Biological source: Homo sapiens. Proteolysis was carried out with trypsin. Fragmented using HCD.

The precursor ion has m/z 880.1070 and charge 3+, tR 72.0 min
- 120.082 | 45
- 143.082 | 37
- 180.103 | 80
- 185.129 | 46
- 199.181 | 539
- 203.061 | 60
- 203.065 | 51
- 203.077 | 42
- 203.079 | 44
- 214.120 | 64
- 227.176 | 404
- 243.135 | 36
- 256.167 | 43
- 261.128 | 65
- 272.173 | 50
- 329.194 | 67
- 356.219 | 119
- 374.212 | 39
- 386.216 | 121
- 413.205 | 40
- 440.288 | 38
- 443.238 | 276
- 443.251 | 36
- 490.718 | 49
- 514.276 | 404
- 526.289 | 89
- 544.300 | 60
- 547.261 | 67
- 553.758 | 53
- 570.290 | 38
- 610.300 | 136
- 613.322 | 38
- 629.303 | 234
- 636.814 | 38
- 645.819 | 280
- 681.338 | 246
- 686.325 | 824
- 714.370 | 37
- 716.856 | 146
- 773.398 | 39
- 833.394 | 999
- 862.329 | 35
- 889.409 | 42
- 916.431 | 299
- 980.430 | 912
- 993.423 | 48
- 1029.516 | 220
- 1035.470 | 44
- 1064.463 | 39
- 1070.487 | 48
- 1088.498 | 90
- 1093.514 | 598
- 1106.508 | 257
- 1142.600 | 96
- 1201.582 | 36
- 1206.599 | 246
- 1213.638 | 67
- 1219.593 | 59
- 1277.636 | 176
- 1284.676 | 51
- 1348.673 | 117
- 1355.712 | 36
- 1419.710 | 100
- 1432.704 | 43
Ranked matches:
1) LIESTSTMDGAIAAALLM[Oxidation]FGDAGGGPR	99%
Elemental formula: C112H184N30O39S2
Mass error: +8.1 ppm
Bond coverage: 20 of 26
Order not fixed by the main ion series: S6-G10, P26-R27
Interpreted peaks:
m/z 120.082: Imm-F
m/z 143.082: internal AA
m/z 185.129: internal AI
m/z 199.181: a2
m/z 214.120: internal AAA
m/z 227.176: b2
m/z 243.135: internal IE
m/z 256.167: internal AIA
m/z 261.128: internal LM[Oxidation]
m/z 272.173: y2
m/z 329.194: y3
m/z 356.219: b3
m/z 374.212: internal LLM[Oxidation]
m/z 386.216: y4
m/z 443.238: y5
m/z 443.251: b4
m/z 490.718: y10++
m/z 514.276: y6
m/z 526.289: b5-H2O
m/z 544.300: b5
m/z 547.261: y11++
m/z 613.322: b6-H2O
m/z 629.303: y7
m/z 686.325: y8
m/z 714.370: b7-H2O
m/z 833.394: y9
m/z 916.431: y10-CH4SO
m/z 980.430: y10
m/z 1029.516: y11-CH4SO
m/z 1035.470: b10
m/z 1088.498: b11-H2O
m/z 1093.514: y11
m/z 1106.508: b11
m/z 1142.600: y12-CH4SO
m/z 1201.582: b12-H2O
m/z 1206.599: y12
m/z 1213.638: y13-CH4SO
m/z 1219.593: b12
m/z 1277.636: y13
m/z 1284.676: y14-CH4SO
m/z 1348.673: y14
m/z 1355.712: y15-CH4SO
m/z 1419.710: y15
m/z 1432.704: b15